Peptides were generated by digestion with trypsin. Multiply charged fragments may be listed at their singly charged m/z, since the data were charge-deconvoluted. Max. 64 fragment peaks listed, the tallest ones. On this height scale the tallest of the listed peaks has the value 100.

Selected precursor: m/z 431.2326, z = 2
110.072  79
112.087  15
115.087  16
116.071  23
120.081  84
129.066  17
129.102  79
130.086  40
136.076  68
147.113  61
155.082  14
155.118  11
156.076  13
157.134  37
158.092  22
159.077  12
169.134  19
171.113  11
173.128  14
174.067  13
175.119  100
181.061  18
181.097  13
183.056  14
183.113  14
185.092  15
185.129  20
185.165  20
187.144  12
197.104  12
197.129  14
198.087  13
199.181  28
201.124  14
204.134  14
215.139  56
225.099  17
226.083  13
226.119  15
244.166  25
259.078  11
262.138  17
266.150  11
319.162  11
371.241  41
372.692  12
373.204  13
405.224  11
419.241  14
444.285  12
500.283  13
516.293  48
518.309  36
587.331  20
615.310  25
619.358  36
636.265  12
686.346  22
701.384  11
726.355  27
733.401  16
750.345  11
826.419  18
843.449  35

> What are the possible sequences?
QNTFRPV
Estimated confidence: 99%

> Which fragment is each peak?
112.087 is imm R-17, 120.081 is imm F, 197.129 is y2-18, 215.139 is y2, 225.099 is b2-18, 226.083 is b2-17, 371.241 is y3, 372.692 is b6(2+), 405.224 is internal TFR, 518.309 is y4, 619.358 is y5, 733.401 is y6

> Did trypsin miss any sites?
No site was missed.

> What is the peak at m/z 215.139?
m/z 215.139 is assigned as y2, that is, the last 2 residues (PV), charge 1+.